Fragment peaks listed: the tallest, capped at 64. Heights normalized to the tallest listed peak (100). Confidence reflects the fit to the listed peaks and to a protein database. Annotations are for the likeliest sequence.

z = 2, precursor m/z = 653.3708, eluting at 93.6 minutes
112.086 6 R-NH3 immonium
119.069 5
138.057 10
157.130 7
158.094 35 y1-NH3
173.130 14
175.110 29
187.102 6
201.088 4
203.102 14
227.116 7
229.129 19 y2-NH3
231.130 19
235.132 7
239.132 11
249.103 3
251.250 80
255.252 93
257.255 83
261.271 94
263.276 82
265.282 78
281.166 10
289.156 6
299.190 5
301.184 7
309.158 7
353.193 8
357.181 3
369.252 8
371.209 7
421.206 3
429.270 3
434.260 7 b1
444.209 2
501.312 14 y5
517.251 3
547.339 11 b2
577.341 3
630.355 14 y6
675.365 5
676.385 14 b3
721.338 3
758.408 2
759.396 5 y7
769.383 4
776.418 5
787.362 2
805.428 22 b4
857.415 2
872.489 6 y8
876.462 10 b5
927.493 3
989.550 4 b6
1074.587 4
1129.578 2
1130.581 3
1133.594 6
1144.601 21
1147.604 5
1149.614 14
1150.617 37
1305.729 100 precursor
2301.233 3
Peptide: [TMTpro]-ELEEALAAR
ID confidence: 90%
Alternatives: none in contention
Elemental formula: C50[13C]7H97N13[15N]2O19 | Precursor error: +0.7 ppm | Intensity explained: 24% | Precursor neutral mass: 1304.727 Da

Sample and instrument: Source species: Cricetulus griseus. The digest was prepared with trypsin. Run on timsTOF Pro.